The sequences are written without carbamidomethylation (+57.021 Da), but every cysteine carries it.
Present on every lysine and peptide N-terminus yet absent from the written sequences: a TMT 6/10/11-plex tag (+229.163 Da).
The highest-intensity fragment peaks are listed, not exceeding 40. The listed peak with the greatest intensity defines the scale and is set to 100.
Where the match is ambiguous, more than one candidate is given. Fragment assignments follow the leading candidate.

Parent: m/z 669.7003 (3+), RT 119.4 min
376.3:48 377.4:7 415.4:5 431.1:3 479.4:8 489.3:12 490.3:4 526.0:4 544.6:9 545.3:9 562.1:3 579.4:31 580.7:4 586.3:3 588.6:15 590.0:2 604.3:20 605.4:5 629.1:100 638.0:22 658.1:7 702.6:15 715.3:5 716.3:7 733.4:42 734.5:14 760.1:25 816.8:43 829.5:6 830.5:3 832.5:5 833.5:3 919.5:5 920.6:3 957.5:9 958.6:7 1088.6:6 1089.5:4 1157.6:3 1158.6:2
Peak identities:
376.3  y1 +K
489.3  y2 +L
604.3  y3 +D
733.4  y4 +E
832.5  y5 +V
919.5  y6 +S
526.0  y7++ +M
590.0  y8++ +Q
829.5  b6
957.5  b7 +Q
479.4  b7++
1088.6  b8 +M
544.6  b8++
588.6  b9++ +S
638.0  b10++ +V
702.6  b11++ +E
760.1  b12++ +D
816.8  b13++ +L
586.3  y3-H2O
715.3  y4-H2O
1157.6  b9-H2O
579.4  b9-H2O++
629.1  b10-H2O++
377.4  y1 isotope
490.3  y2 isotope
605.4  y3 isotope
734.5  y4 isotope
830.5  b6 isotope
833.5  y5 isotope
920.6  y6 isotope
958.6  b7 isotope
1089.5  b8 isotope
1158.6  b9-H2O isotope
Peptide call: GLSNDLQMSVEDLK, very strong
Modifications: only the fixed ones | Precursor mass error: +1.5 ppm | Bonds covered: 8 of 13 | From protein: Eukaryotic translation initiation factor 3 30 kDa subunit (PAPYR_5336, A0ABQ8UHV4) | Position in protein: 102-115 | Measured neutral mass: 2006.079 Da

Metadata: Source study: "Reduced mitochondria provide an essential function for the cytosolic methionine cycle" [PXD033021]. Derived from Paratrimastix pyriformis. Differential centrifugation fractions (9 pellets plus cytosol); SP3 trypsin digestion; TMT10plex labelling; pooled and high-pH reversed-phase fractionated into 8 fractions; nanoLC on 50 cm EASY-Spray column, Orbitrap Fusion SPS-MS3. Sample conditions: material: cells; tmt channels: differential centrifugation subcellular fractions (LOPIT). Peptides were generated by digestion with trypsin. Instrument used: Orbitrap Fusion. Fragmentation used: CID. Fragment m/z values are accurate only to about 0.5.